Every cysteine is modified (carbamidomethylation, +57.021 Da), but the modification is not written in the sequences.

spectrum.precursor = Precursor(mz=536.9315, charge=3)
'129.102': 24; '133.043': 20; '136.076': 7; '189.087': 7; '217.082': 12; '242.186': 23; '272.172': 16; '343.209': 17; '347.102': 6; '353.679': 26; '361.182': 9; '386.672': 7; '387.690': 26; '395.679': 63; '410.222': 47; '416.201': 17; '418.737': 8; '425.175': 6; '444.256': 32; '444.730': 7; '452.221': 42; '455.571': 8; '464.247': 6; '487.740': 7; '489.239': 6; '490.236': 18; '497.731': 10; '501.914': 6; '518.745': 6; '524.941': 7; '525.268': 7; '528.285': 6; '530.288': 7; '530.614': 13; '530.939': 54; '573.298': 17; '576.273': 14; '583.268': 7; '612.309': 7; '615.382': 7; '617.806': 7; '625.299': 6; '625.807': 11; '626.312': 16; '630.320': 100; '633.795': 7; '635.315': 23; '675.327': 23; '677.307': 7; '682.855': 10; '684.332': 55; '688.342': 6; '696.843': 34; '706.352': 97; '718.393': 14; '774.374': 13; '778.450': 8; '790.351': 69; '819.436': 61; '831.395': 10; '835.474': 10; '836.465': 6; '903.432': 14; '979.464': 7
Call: AHSEPLALCGETAPR, 99%
Modifications: only the fixed ones
Formula: C67H109N21O23S
Theoretical neutral mass: 1607.7726 Da
Error: +0.0 ppm
Bond coverage: 9 of 14
Marked peaks: 630.320 y(6), 706.352 b(7), 790.351 y(7), 395.679 y(7)(2+), 819.436 b(8), 410.222 b(8)(2+), 452.221 y(8)(2+), 444.256 y(4), 353.679 b(7)(2+), 635.315 b(6), 133.043 imm C(cam), 490.236 b(9)(2+), 573.298 y(5), 343.209 y(3), 272.172 y(2), 903.432 y(8), 217.082 internal-SE, 386.672 y(7)-H2O(2+), 487.740 y(9)(2+), 189.087 internal-SE-CO, 583.268 b(11)(2+), 979.464 b(9), 633.795 b(12)(2+), 612.309 y(6)-H2O, 688.342 b(7)-H2O, 518.745 b(10)(2+), 425.175 b(4), 347.102 internal-CGE

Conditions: The sample: run type: standard. Peptide fragmentation: HCD. Material: synthetic peptides.